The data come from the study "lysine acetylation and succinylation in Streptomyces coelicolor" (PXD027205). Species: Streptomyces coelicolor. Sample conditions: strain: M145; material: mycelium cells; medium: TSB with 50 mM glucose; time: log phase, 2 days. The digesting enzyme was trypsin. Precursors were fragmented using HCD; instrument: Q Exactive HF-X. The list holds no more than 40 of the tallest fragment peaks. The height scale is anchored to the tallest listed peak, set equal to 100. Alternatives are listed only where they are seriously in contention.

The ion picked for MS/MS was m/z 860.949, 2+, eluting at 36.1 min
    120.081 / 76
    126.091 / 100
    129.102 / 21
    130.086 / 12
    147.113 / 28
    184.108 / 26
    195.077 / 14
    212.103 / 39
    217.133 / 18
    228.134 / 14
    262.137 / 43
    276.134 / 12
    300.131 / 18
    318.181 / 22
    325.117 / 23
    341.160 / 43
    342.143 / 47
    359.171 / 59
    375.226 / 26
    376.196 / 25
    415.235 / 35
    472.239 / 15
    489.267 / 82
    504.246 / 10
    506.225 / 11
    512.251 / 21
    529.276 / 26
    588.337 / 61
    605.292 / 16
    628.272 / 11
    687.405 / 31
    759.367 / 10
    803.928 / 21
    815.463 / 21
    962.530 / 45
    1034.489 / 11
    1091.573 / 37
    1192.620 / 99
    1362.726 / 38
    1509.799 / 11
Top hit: NPFK[Acetyl]TEFQVVNLDK
ID confidence: 99%
Other contenders: none
Modified residues: acetylation on K4; Formula: C79H121N19O24; Monoisotopic mass: 1719.8832 Da; Intensity explained: 91%; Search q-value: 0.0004; Measured neutral mass: 1719.883 Da
Annotated peaks: imm K(ac)-NH3 (126.09); y10 (1192.62); y4 (489.27); imm F (120.08); y5 (588.34); b3 (359.17); b3-NH3 (342.14); y8 (962.53); b3-H2O (341.16); y2 (262.14); b2 (212.10); y11 (1362.73); y9 (1091.57); int(PFK[Acetyl]) (415.24); y6 (687.41); y1 (147.11); a2 (184.11); b4 (529.28); y3 (375.23); int(FK[Acetyl]) (318.18); y1-H2O (129.10); y13²⁺ (803.93); y7 (815.46); b4-NH3 (512.25); y4-NH3 (472.24); b2-NH3 (195.08); int(QV) (228.13); int(FQ) (276.13); y1-NH3 (130.09); y12 (1509.80); int(TEFQ) (506.23); b8 (1034.49); b6 (759.37); int(EFQV) (504.25)